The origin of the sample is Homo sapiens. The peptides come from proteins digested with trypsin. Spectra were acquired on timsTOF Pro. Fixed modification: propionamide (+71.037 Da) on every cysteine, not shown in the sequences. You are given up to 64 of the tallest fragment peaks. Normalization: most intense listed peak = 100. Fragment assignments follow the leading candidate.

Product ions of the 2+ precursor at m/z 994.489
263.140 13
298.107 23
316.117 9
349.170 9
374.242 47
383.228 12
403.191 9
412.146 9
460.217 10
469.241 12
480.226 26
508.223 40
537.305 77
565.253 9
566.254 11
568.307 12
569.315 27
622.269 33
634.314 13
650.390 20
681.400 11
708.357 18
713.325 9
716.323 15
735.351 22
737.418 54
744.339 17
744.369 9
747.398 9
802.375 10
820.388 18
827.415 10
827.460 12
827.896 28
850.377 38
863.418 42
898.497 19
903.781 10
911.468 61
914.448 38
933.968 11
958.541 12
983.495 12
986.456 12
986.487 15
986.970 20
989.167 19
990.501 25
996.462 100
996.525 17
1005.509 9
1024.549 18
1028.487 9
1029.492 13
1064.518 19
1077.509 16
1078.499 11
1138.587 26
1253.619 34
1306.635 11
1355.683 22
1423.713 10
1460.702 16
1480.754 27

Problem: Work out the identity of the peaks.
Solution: y3 (374.24), y4 (537.31), y5 (650.39), y6 (737.42), y7 (911.47), y8 (1024.55), y9 (1138.59), y10 (1253.62), y12 (1423.71), y13 (1480.75), y14(2+) (827.90), y15(2+) (863.42), b2 (263.14), b4 (508.22), b5 (565.25), b6 (622.27), b7 (735.35), b8 (850.38), b10 (1077.51), a4 (480.23)

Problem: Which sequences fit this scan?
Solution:
- YVACGGLDNICSIYNLK, 99%